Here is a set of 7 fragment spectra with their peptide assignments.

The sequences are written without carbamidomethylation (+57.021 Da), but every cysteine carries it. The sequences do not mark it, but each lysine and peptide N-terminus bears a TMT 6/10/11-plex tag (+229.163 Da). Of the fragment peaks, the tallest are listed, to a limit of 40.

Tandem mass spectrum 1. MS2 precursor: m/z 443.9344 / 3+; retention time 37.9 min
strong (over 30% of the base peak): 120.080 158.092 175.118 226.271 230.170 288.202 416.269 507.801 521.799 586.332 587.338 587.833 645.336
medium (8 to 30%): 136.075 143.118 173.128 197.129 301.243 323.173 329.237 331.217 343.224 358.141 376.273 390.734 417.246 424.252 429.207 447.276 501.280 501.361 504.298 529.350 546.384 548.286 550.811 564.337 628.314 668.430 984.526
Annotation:
- y1 +R, 175.118
- y2 +L, 288.202
- y3 +E, 417.246
- y4 +M, 548.286
- y5 +P, 645.336
- y5++, 323.173
- y8++ +SIR, 501.280
- b1 +V, 329.237
- b2 +S, 416.269
- b3 +I, 529.350
- b7++, 521.799
- y1-NH3, 158.092
- y5-NH3, 628.314
- y8-NH3, 984.526
- b4-NH3, 668.430
- a1, 301.243
- a3, 501.361
- internal PME, 358.141
- cleaved tag, 230.170
What it could be:
1. VSIRPMELR | very high

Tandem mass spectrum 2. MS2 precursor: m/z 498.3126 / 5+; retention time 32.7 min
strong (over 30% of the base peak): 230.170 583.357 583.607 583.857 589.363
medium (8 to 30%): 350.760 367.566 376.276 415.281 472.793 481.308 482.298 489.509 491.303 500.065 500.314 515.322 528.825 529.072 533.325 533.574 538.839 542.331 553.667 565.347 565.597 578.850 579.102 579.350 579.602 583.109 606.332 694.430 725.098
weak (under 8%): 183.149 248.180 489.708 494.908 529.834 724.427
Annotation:
- y1 +K, 376.276
- y2 +D, 491.303
- y3 +D, 606.332
- y4++ +K, 482.298
- y5++ +I, 538.839
- y6++ +T, 589.363
- y8++ +PI, 694.430
- y9+++ +R, 515.322
- y10+++ +D, 553.667
- b2++ +IK, 350.760
- b3++ +E, 415.281
- b4++ +D, 472.793
- b5+++ +R, 367.566
- y5-H2O++, 529.834
- b5-NH3++, 542.331
- precursor-NH3^5, 494.908
- cleaved tag, 230.170
What it could be:
1. IKEDRPITIKDDK | very high

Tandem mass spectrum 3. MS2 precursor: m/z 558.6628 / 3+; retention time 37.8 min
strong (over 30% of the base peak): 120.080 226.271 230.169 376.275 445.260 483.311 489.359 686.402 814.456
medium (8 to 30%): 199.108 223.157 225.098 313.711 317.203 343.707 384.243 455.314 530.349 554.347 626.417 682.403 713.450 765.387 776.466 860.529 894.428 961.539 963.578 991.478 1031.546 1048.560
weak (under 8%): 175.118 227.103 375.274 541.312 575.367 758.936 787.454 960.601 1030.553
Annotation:
- y1 +K, 376.275
- y2 +I, 489.359
- y3 +H, 626.417
- y3++, 313.711
- y4 +S, 713.450
- b1 +S, 317.203
- b2 +Q, 445.260
- b4 +LQ, 686.402
- b5 +Q, 814.456
- b7 +FS, 1048.560
- b3-NH3, 541.312
- b7-H2O, 1030.553
- a3, 530.349
- internal SH, 225.098
- immonium F, 120.080
- cleaved tag, 230.169
What it could be:
1. SQLQQFSHIK | very high

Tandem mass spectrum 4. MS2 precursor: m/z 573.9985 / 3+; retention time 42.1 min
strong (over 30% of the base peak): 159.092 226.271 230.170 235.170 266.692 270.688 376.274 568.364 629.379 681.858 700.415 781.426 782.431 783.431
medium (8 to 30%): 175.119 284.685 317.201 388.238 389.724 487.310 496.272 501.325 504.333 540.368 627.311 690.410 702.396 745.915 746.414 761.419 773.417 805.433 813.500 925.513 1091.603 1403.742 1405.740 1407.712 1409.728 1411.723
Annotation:
- y1 +K, 376.274
- y2++ +R, 266.692
- y4++ +MD, 389.724
- y7 +ALE, 1091.603
- y10++ +ALQ, 702.396
- b1 +S, 317.201
- b2 +A, 388.238
- b3 +L, 501.325
- b4 +Q, 629.379
- b5 +A, 700.415
- b6 +L, 813.500
- y4-NH3, 761.419
- b7-NH3, 925.513
- cleaved tag, 230.170
What it could be:
1. SALQALEMDRK | very high

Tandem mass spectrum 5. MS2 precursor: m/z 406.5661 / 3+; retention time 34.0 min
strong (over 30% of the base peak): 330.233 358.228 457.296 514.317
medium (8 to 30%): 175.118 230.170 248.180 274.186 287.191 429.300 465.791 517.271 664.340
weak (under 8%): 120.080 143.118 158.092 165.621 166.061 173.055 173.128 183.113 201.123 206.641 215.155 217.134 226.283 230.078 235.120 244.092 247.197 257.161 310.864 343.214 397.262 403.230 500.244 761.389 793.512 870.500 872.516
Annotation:
- y1 +R, 175.118
- y2 +V, 274.186
- y3 +E, 403.230
- y4 +N, 517.271
- y5 +F, 664.340
- y6 +P, 761.389
- b1 +Q, 358.228
- b2 +V, 457.296
- y1-NH3, 158.092
- y2-NH3, 257.161
- y4-NH3, 500.244
- a1, 330.233
- a2, 429.300
- internal NE, 244.092
- immonium F, 120.080
- cleaved tag, 230.170
What it could be:
1. QVPFNEVR | very high

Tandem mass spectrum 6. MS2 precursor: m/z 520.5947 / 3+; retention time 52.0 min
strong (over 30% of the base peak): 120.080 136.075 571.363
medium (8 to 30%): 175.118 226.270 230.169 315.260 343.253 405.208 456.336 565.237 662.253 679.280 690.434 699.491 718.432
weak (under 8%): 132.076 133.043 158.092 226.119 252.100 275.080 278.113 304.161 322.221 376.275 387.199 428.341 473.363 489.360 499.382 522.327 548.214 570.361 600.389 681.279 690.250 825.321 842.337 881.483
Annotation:
- y1 +R, 175.118
- y2 +E, 304.161
- y3 +T, 405.208
- y4 +C, 565.237
- y5 +N, 679.280
- y6 +Y, 842.337
- b1 +L, 343.253
- b2 +L, 456.336
- b3 +D, 571.363
- b4 +F, 718.432
- y1-NH3, 158.092
- y3-H2O, 387.199
- y4-NH3, 548.214
- y5-NH3, 662.253
- y6-NH3, 825.321
- a1, 315.260
- a2, 428.341
- a4, 690.434
- internal NC, 275.080
- internal YN, 278.113
- immonium F, 120.080
- immonium C(cam), 133.043
- immonium Y, 136.075
- cleaved tag, 230.169
What it could be:
1. LLDFYNCTER | very high

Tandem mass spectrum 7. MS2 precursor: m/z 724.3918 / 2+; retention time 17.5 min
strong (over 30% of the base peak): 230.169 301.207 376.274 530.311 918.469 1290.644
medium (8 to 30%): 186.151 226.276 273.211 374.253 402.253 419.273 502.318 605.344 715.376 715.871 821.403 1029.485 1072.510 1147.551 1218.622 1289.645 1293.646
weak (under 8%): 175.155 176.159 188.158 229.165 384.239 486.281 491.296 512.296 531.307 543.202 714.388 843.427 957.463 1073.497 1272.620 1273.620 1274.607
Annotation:
- y1 +K, 376.274
- y2 +D, 491.296
- y3 +N, 605.344
- y6 +PSE, 918.469
- b1 +A, 301.207
- b2 +T, 402.253
- b3 +Q, 530.311
- b5 +PS, 714.388
- b6 +E, 843.427
- b8 +ND, 1072.510
- b2-H2O, 384.239
- b3-H2O, 512.296
- a1, 273.211
- a2, 374.253
- a3, 502.318
- precursor-H2O++, 715.376
- precursor-NH3++, 715.871
- internal PSEND, 543.202
- cleaved tag, 230.169
What it could be:
1. ATQPSENDK | very high

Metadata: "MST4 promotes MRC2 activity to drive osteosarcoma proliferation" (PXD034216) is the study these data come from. Organism(s): Homo sapiens. The sample: strain: SaOS-2; material: osteosarcoma cells; tmt mix: MST4 overexpression and empty vector control, three replicates each. The proteins were cleaved with trypsin. Fragmentation was carried out by HCD, with Orbitrap Fusion as the instrument.